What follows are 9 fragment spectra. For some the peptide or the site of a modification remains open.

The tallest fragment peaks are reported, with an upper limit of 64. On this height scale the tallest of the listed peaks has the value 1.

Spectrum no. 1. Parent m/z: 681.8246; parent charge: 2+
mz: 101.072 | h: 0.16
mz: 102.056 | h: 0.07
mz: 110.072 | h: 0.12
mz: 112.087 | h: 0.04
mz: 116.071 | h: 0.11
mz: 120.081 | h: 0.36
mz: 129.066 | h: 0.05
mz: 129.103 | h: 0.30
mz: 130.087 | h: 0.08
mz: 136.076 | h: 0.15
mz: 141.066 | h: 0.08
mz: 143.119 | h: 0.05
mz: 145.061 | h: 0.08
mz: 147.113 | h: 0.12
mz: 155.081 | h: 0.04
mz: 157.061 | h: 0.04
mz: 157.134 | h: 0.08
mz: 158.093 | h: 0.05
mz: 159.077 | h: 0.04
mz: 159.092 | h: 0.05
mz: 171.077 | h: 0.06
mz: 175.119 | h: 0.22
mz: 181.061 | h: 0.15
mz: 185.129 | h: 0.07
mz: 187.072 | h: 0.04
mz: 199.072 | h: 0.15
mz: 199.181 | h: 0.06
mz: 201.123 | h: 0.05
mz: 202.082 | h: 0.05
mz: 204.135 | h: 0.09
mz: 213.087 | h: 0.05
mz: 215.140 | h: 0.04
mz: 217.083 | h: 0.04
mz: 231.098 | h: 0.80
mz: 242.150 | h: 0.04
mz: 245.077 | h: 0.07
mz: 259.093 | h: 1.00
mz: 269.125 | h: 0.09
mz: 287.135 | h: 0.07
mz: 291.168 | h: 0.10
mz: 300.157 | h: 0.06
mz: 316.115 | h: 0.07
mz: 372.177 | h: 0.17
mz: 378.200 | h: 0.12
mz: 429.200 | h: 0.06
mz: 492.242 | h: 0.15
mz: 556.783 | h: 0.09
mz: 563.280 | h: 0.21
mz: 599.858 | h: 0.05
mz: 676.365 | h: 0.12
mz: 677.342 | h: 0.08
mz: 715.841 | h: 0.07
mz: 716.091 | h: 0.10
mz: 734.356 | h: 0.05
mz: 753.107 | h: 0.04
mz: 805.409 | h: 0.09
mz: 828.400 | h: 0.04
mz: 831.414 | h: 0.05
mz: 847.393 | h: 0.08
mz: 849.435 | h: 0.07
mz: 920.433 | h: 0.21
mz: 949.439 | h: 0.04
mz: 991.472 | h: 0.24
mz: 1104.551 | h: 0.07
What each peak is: -
Candidates, best first: unassigned

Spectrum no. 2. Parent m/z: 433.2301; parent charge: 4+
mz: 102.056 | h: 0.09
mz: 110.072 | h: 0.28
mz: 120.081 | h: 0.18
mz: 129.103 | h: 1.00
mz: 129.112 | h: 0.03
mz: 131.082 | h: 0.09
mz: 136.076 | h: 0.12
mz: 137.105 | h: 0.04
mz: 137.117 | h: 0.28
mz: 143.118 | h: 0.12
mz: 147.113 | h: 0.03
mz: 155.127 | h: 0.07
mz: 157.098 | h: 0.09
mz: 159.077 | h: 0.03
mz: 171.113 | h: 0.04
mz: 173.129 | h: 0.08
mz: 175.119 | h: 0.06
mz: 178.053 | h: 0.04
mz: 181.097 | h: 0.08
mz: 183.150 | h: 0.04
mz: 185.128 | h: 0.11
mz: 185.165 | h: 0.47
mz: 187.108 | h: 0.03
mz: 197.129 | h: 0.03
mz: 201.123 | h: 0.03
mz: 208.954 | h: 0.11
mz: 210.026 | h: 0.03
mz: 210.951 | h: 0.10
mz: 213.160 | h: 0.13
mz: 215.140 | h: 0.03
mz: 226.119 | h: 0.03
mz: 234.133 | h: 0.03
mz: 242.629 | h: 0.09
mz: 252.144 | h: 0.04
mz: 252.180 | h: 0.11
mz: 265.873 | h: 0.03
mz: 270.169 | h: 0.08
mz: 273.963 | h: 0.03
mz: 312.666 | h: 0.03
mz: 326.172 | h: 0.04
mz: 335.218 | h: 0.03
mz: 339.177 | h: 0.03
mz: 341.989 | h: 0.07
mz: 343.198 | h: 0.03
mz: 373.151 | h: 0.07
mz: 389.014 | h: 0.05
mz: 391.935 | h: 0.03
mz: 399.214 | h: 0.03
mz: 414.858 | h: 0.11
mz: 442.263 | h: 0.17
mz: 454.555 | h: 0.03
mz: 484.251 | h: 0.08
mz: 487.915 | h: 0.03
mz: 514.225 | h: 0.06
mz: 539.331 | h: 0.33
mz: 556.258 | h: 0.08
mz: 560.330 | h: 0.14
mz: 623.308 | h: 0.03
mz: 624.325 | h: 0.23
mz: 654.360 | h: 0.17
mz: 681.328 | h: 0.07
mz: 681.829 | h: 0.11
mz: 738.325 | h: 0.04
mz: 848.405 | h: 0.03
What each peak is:
155.127 → y1
252.180 → y2
399.214 → y3
624.325 → y5
312.666 → y5++
681.328 → y11++
454.555 → y11+++
157.098 → b2
137.117 → y1-H2O
335.218 → y3-CH4SO
560.330 → y5-CH4SO
129.103 → a2
110.072 → H immonium
120.081 → F immonium
681.829 → y11++ isotope
Candidates, best first:
1. GVIVDK[Label:13C(6)15N(2)]DFSHPQM[Oxidation]PK[Label:13C(6)15N(2)] (80%)

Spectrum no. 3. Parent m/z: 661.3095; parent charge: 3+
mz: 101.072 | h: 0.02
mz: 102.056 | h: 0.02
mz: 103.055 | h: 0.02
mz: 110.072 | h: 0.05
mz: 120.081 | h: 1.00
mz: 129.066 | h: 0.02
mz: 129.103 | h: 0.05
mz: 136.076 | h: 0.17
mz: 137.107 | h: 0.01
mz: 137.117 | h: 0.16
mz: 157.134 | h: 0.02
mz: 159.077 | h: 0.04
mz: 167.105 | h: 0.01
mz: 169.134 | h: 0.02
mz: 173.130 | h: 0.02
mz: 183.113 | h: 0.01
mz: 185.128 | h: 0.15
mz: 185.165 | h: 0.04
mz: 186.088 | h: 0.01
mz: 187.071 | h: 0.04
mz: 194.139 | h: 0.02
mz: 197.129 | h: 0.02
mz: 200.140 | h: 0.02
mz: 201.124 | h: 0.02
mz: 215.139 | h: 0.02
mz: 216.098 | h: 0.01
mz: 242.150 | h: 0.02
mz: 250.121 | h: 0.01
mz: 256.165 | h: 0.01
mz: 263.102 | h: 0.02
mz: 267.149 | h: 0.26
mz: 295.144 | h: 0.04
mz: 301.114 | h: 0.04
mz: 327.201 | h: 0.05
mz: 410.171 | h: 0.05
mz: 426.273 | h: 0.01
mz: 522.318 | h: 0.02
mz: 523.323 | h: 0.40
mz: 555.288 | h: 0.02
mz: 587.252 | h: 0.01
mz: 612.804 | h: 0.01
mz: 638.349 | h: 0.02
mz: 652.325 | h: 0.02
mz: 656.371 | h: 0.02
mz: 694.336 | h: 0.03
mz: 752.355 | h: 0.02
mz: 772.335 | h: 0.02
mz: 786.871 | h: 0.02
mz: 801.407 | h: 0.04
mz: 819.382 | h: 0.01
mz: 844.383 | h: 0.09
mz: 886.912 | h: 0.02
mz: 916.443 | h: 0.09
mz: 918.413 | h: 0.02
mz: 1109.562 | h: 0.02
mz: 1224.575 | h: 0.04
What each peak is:
185.128 → y1
256.165 → y2
327.201 → y3
426.273 → y4
523.323 → y5
638.349 → y6
801.407 → y7
916.443 → y8
1109.562 → y10
555.288 → y10++
1224.575 → y11
612.804 → y11++
694.336 → y12++
786.871 → y14++
844.383 → y15++
295.144 → b2
410.171 → b3
267.149 → a2
159.077 → DA-CO internal
169.134 → PV-CO internal
186.088 → AN internal
187.071 → DA internal
194.139 → GK[Label:13C(6)15N(2)] internal
197.129 → PV internal
242.150 → VAA internal
263.102 → FD internal
301.114 → DAN internal
120.081 → F immonium
136.076 → Y immonium
Candidates, best first:
1. FFDANYDGK[Label:13C(6)15N(2)]DYDPVAAR[Label:13C(6)15N(4)] (99%)

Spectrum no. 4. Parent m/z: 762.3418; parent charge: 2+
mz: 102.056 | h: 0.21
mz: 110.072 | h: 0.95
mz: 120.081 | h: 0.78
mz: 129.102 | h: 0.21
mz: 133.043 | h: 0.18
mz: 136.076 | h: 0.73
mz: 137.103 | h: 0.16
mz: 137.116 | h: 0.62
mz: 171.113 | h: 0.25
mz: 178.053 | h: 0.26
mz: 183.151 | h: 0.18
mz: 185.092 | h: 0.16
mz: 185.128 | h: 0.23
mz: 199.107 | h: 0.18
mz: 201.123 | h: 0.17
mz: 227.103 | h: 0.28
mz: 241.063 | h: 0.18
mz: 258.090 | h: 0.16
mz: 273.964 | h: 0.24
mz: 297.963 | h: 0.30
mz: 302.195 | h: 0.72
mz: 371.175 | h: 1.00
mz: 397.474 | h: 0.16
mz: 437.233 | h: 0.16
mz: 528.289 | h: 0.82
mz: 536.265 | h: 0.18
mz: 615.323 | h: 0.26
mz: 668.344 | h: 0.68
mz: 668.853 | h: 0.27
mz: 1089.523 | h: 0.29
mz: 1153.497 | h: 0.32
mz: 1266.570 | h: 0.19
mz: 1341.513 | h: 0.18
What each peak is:
302.195 → y2
528.289 → y4
615.323 → y5
1153.497 → y10
1266.570 → y11
258.090 → b2
371.175 → b3
137.116 → y1-H2O
133.043 → a1
185.092 → SP internal
199.107 → PE-CO internal
201.123 → LS internal
227.103 → PE internal
102.056 → E immonium
120.081 → F immonium
136.076 → Y immonium
Candidates, best first:
1. C[Carbamidomethyl]PLSGAC[Carbamidomethyl]YSPEFK[Label:13C(6)15N(2)] (75%)

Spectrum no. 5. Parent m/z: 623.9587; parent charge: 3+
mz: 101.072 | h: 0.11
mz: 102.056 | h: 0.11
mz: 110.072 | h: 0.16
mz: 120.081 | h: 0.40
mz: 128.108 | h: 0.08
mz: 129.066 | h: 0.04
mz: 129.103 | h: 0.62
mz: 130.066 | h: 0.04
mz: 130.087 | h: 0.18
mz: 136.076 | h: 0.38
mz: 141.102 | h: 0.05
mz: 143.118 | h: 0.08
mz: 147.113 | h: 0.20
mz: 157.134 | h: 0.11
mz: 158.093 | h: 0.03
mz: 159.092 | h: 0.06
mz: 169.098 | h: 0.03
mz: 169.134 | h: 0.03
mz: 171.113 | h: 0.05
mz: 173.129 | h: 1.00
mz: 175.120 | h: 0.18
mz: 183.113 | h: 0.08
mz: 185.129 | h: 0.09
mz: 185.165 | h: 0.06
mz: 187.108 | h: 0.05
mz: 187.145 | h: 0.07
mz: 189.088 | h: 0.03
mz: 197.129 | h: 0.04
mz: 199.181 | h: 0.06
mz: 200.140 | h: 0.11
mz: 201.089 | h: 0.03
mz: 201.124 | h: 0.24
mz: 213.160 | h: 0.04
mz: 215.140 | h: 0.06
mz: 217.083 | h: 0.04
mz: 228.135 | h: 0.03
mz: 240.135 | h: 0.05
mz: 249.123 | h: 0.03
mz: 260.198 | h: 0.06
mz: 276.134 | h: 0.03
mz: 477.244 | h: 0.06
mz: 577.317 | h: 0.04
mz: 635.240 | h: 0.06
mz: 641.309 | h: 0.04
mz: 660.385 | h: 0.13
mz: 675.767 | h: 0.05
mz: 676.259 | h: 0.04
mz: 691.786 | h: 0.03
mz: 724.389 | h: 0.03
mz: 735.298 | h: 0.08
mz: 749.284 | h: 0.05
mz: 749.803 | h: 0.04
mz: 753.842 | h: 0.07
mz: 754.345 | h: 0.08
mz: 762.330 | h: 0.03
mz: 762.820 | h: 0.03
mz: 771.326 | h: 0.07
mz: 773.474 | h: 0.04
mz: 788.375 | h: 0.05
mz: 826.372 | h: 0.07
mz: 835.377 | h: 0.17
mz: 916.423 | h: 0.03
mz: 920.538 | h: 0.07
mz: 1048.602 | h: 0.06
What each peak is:
147.113 → y1
260.198 → y2
187.145 → y3++
753.842 → y12++
835.377 → y13++
201.124 → b2
675.767 → b11++
129.103 → y1-H2O
130.087 → y1-NH3
826.372 → y13-H2O++
183.113 → b2-H2O
173.129 → a2
102.056 → E immonium
120.081 → F immonium
136.076 → Y immonium
754.345 → y12++ isotope
Candidates, best first:
1. SIYGEKFEDENFILK plus a calcium ion in place of two protons (+37.947 Da), site not determined (90%)

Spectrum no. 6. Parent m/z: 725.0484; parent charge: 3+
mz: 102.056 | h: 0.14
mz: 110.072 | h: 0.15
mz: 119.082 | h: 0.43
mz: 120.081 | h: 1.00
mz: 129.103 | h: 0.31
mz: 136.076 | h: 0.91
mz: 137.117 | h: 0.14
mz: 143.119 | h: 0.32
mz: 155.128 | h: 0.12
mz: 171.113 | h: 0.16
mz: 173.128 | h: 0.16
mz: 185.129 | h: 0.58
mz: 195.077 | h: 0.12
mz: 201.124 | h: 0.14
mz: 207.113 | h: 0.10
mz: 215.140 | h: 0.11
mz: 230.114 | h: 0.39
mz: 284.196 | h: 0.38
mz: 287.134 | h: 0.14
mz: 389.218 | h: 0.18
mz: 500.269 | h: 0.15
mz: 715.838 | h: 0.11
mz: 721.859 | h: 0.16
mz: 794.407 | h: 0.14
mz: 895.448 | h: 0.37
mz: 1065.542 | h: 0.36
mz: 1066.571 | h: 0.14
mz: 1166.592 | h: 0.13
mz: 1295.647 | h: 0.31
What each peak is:
185.129 → y1
284.196 → y2
500.269 → y4
721.859 → y13++
230.114 → b2
287.134 → b3
1295.647 → b13
389.218 → GFLA internal
102.056 → E immonium
120.081 → F immonium
Candidates, best first:
1. TQGFLALFSGDTGEIK[Label:13C(6)15N(2)]SEVR[Label:13C(6)15N(4)] (90%)

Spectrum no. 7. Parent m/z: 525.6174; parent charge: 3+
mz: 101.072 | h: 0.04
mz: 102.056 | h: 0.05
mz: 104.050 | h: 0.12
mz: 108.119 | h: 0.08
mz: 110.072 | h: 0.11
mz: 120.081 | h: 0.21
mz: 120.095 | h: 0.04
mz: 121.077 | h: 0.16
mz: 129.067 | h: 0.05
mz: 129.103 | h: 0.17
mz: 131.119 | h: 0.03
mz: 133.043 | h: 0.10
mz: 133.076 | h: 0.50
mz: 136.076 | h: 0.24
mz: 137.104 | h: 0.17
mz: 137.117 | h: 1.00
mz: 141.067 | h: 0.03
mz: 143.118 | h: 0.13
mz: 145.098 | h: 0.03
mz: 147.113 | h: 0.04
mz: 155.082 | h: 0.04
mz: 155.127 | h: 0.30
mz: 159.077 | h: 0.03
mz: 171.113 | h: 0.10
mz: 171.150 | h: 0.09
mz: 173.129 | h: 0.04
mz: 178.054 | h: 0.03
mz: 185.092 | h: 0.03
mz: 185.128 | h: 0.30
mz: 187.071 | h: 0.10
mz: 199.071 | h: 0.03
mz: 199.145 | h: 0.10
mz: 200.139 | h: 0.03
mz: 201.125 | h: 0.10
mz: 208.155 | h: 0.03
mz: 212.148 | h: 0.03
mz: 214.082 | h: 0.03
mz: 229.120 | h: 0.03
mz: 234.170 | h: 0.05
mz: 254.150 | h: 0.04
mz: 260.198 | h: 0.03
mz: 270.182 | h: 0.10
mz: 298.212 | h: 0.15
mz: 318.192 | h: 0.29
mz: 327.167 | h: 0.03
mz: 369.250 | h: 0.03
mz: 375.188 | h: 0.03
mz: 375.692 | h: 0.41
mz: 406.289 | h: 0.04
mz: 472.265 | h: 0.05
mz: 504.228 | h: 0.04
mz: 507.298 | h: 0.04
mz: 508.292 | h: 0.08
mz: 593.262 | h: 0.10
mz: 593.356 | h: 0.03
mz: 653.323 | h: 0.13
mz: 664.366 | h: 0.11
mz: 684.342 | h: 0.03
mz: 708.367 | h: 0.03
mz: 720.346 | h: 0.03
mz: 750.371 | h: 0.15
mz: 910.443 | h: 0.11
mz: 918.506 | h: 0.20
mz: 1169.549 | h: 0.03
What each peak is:
155.127 → y1
318.192 → y2
910.443 → y7
1169.549 → y9
684.342 → y11++
208.155 → b2
406.289 → b4
507.298 → b9++
137.117 → y1-H2O
102.056 → E immonium
133.043 → C(cam) immonium
136.076 → Y immonium
Candidates, best first:
1. K[Label:13C(6)15N(2)]AVVVC[Carbamidomethyl]PK[Label:13C(6)15N(2)]DEDYK[Label:13C(6)15N(2)] (98%)

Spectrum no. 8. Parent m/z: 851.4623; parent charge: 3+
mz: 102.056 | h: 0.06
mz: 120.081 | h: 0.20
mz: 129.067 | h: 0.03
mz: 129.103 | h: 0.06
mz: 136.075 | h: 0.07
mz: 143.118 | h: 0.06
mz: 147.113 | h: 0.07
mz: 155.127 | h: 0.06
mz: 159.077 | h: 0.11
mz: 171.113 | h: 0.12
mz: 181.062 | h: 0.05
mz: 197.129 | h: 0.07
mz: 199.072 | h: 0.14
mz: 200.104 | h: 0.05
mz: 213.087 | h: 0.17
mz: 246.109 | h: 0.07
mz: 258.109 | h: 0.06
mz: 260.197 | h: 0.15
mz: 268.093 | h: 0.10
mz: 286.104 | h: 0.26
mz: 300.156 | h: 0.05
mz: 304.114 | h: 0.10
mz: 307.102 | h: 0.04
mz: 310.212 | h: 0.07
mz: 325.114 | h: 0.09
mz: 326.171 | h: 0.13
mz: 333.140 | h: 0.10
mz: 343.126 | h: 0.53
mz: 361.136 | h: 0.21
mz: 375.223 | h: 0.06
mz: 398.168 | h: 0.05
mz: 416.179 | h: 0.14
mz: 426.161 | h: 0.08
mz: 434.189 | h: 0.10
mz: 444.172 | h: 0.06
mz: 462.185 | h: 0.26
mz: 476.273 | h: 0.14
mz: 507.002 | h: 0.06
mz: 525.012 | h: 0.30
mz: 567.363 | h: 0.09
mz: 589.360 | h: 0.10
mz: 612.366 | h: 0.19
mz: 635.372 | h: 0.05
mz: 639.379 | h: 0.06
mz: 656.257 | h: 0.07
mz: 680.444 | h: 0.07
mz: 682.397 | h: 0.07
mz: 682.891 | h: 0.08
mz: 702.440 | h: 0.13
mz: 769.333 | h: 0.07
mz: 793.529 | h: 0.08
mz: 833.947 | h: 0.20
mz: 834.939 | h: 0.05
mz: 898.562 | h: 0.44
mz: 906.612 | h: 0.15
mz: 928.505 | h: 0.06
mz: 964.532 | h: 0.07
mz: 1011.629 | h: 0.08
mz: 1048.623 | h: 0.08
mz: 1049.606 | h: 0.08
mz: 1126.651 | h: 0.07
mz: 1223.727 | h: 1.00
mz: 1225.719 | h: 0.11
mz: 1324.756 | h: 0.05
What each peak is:
155.127 → y1
567.363 → y5
680.444 → y6
793.529 → y7
906.612 → y8
171.113 → b2
143.118 → a2
102.056 → E immonium
Candidates, best first:
1. VATAQDDITGDGTTSNVLIIGELLK[Label:13C(6)15N(2)] (90%)

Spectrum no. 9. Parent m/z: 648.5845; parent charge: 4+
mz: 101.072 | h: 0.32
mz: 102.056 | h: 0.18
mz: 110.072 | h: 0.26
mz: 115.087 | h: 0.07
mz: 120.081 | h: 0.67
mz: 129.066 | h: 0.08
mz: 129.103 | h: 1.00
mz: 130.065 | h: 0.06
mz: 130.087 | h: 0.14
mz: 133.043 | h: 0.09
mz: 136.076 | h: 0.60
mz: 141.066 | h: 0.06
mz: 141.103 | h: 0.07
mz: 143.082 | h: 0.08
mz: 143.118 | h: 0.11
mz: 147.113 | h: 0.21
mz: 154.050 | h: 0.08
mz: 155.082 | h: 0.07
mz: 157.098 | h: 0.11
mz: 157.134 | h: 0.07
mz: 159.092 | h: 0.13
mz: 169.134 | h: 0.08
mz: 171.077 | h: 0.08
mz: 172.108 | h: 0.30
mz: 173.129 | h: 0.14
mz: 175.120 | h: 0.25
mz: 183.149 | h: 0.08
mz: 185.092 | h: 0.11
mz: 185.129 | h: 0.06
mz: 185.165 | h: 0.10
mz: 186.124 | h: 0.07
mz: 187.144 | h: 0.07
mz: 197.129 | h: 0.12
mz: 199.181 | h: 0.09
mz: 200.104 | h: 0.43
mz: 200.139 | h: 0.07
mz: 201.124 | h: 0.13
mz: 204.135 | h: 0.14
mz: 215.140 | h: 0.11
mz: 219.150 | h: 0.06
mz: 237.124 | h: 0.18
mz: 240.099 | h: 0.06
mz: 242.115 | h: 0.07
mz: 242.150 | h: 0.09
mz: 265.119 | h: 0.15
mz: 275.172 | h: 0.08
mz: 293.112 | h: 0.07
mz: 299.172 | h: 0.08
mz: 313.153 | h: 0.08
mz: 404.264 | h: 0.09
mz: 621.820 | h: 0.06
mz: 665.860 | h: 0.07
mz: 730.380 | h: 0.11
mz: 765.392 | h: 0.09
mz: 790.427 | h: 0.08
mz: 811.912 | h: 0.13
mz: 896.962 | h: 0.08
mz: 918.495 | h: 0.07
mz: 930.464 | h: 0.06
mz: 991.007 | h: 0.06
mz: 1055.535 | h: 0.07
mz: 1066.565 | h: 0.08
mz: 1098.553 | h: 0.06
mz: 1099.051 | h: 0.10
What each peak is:
175.120 → y1
404.264 → y3
665.860 → y11++
730.380 → y12++
811.912 → y13++
896.962 → y15++
991.007 → y17++
1098.553 → y20++
129.066 → b1
200.104 → b2
299.172 → b3
101.072 → a1
172.108 → a2
242.115 → PSG internal
313.153 → PSGA internal
102.056 → E immonium
136.076 → Y immonium
1099.051 → y20++ isotope
Candidates, best first:
1. [Carbamidomethyl]-AAVPSGASTGIYEALELRDNDKTR (35%)

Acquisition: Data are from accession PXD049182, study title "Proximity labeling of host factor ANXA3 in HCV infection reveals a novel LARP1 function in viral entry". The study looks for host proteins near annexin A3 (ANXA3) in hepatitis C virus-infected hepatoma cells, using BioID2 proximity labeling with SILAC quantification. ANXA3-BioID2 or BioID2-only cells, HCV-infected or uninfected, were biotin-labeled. SILAC-labeled Huh7.5 cells, biotin labeling, streptavidin pull-down of mixed light/heavy lysates, SDS-PAGE and in-gel trypsin digestion; nanoAcquity C18 60 min gradient, Q Exactive DDA top15 HCD. Sample conditions: organism: Homo sapiens; hepatitis C virus; strain: Huh7.5; material: cell lysate streptavidin pull-down; extract: biotinylated proteins, streptavidin enrichment, in-gel trypsin digest. The sample was digested using trypsin. Data were collected with HCD fragmentation on Q Exactive.